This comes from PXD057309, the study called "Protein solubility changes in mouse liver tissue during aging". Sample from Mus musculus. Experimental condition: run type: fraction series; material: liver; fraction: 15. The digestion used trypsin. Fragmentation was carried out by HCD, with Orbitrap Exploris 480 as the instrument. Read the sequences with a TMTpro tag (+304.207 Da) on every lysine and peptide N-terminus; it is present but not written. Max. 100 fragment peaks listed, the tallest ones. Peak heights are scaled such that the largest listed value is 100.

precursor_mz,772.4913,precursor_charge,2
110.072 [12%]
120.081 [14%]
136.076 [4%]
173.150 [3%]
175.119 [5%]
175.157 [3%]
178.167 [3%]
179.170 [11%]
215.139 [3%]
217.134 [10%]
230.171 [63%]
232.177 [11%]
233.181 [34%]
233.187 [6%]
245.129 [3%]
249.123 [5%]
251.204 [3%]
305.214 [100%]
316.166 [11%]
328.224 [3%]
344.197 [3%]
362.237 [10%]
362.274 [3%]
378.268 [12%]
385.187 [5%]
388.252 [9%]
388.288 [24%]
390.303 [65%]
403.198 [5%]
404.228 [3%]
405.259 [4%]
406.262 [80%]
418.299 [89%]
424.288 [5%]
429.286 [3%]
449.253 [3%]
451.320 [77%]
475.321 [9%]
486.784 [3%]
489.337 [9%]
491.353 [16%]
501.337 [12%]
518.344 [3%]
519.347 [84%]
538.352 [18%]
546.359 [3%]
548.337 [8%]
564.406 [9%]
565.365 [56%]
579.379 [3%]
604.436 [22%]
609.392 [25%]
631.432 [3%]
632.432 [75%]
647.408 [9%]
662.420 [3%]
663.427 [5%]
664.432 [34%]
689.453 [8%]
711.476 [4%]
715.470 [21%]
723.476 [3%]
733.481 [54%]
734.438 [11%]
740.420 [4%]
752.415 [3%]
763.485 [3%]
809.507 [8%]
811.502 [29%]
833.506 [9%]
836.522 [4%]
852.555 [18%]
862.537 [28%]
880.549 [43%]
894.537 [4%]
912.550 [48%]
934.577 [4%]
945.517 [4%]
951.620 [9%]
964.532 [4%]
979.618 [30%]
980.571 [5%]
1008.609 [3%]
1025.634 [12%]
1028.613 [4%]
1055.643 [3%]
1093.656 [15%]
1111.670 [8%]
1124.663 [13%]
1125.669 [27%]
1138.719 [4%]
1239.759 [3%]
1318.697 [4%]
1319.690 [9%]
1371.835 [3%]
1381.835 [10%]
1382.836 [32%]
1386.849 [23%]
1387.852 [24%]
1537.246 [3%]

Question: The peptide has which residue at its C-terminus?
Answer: The residue is lysine (K).

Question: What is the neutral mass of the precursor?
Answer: Applying (m/z − 1.00728) × 2 yields 1542.968 Da.

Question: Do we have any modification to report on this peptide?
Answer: Modifications to report: none.

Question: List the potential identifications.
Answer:
  TLITFVNK (confidence 99%)

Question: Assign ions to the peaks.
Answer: 120.08: imm(F), 215.14: internal IT, 249.12: internal TF, 305.21: cleaved tag, 328.22: internal LIT, 378.27: a1, 406.26: b1, 451.32: y1, 491.35: a2, 501.34: b2-H2O, 519.35: b2, 548.34: y2-NH3, 565.37: y2, 604.44: a3, 632.43: b3, 647.41: y3-NH3, 664.43: y3, 715.47: b4-H2O, 733.48: b4, 763.49: precursor-H2O++, 811.50: y4, 852.56: a5, 862.54: b5-H2O, 880.55: b5, 894.54: y5-H2O, 912.55: y5, 951.62: a6, 979.62: b6, 1008.61: y6-NH3, 1025.63: y6, 1093.66: b7, 1138.72: y7
Probable co-eluting peptide: IPFASIASK/2 at m/z 771.48, with 538.35: y2, 609.39: y3, 662.42: b3, 809.51: y5, 1124.66: y8